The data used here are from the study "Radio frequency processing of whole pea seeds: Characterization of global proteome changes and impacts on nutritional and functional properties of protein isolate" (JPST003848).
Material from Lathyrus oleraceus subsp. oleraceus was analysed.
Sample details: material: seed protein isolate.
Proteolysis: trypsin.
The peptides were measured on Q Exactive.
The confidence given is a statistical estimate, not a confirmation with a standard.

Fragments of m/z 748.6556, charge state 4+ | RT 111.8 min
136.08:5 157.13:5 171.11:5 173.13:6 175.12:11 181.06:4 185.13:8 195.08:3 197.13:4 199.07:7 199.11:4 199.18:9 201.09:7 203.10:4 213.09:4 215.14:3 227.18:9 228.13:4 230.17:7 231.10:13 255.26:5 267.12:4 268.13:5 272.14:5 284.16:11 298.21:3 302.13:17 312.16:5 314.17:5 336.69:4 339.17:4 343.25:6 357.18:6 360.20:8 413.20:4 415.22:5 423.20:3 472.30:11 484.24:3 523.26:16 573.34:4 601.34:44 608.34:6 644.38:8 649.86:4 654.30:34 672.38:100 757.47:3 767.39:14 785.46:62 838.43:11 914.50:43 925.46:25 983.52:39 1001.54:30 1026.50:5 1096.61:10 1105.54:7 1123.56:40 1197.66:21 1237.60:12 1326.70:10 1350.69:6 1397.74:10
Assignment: [+229.1629]-LEEAIESLTEAIILNPTSAIMYANR (0.99)
Calculated monoisotopic mass: 2990.5837 Da | Share of listed intensity explained: 90% | Bond coverage: 18 of 24 | Protein's organism: Pisum sativum | Order not fixed by the main ion series: L8-I13, A23-N24
Explained peaks: 136.08 imm(Y), 157.13 AI-CO internal, 171.11 PT-CO internal, 175.12 y1, 185.13 AI internal, 197.13 LT-H2O internal, 199.11 PT internal, 199.18 II-CO internal, 201.09 EA internal, 203.10 TE-CO internal, 213.09 TE-H2O internal, 215.14 LT internal, 227.18 II internal, 228.13 LN internal, 230.17 tag ion, 231.10 TE internal, 272.14 y2-NH3, 298.21 AII internal, 302.13 TEA internal, 314.17 EAI internal, 343.25 b1, 357.18 PTSA internal, 360.20 y3, 415.22 LTEA internal, 472.30 b2, 523.26 y4, 573.34 a3, 601.34 b3, 644.38 a4, 654.30 y5, 672.38 b4, 757.47 a5, 767.39 y6, 785.46 b5, 838.43 y7, 914.50 b6, 925.46 y8, 983.52 b7-H2O, 1001.54 b7, 1026.50 y9, 1096.61 b8-H2O, 1105.54 y10-H2O, 1123.56 y10, 1197.66 b9-H2O, 1237.60 y11, 1326.70 b10-H2O, 1350.69 y12, 1397.74 b11-H2O